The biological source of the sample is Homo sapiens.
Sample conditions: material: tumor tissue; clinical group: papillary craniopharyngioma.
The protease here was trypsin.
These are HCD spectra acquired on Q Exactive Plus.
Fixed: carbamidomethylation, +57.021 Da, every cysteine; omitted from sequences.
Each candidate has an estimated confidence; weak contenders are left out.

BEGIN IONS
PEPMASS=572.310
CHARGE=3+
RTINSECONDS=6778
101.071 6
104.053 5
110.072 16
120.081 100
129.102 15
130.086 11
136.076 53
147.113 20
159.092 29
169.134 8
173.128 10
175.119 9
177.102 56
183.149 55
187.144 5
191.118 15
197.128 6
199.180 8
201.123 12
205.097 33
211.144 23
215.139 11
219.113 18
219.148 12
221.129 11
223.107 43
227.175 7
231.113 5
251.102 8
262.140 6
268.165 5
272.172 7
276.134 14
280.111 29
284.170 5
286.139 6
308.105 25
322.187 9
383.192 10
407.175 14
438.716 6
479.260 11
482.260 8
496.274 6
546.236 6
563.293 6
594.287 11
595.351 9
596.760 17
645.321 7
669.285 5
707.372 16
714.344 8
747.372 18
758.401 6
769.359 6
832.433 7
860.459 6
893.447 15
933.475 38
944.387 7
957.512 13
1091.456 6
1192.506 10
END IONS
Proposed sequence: LPVADVYPLSQTFHK 99%
Molecular formula: C81H123N19O22; Share of listed intensity explained: 42%; Bonds covered: 8 of 14; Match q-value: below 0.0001; Order taken from the database: L1-P2, V3-D5, S10-F13
Peak labels: 101.071 is immonium Q, 110.072 is immonium H, 120.081 is immonium F, 129.102 is y1-H2O, 130.086 is y1-NH3, 136.076 is immonium Y, 147.113 is y1, 183.149 is a2, 211.144 is b2, 268.165 is internal PVA, 284.170 is y2, 286.139 is internal VAD, 383.192 is internal PVAD, 479.260 is y8++, 482.260 is internal PVADV, 496.274 is b5, 595.351 is b6, 645.321 is internal PVADVY, 747.372 is y6, 758.401 is b7, 860.459 is y7, 957.512 is y8